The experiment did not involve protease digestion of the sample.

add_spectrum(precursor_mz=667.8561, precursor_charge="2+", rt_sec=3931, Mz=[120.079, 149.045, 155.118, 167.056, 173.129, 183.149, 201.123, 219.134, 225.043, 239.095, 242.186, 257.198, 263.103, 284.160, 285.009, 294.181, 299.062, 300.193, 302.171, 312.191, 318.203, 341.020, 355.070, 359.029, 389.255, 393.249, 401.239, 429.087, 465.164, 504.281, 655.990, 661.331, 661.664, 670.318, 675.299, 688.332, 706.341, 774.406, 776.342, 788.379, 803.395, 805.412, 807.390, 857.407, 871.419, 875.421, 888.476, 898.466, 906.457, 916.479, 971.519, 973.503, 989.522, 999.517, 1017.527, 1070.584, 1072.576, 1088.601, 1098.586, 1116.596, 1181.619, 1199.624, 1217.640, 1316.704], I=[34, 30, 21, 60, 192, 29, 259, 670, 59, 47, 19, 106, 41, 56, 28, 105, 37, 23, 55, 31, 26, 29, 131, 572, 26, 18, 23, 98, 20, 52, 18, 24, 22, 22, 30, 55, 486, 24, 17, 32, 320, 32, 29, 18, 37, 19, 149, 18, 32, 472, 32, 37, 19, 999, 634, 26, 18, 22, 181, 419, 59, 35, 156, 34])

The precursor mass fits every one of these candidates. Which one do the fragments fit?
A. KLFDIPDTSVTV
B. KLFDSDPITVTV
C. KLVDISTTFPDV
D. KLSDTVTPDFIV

Answer B: KLFDSDPITVTV. Matches among the b and y ions: 8 for A, 11 for B, 2 for C and 2 for D.

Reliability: 0.99
Labelled peaks:
m/z 120.079: imm F
m/z 201.123: y(2)-H2O
m/z 219.134: y(2)
m/z 242.186: b(2)
m/z 263.103: FD internal
m/z 284.160: TVT-H2O internal
m/z 294.181: PIT-H2O internal
m/z 300.193: y(3)-H2O
m/z 302.171: TVT internal
m/z 312.191: PIT internal
m/z 318.203: y(3)
m/z 389.255: b(3)
m/z 401.239: y(4)-H2O
m/z 465.164: FDSD internal
m/z 504.281: b(4)
m/z 688.332: b(6)-H2O
m/z 706.341: b(6)
m/z 803.395: b(7)
m/z 898.466: b(8)-H2O
m/z 916.479: b(8)
m/z 999.517: b(9)-H2O
m/z 1017.527: b(9)
m/z 1088.601: a(10)
m/z 1098.586: b(10)-H2O
m/z 1116.596: b(10)
m/z 1199.624: b(11)-H2O
m/z 1217.640: b(11)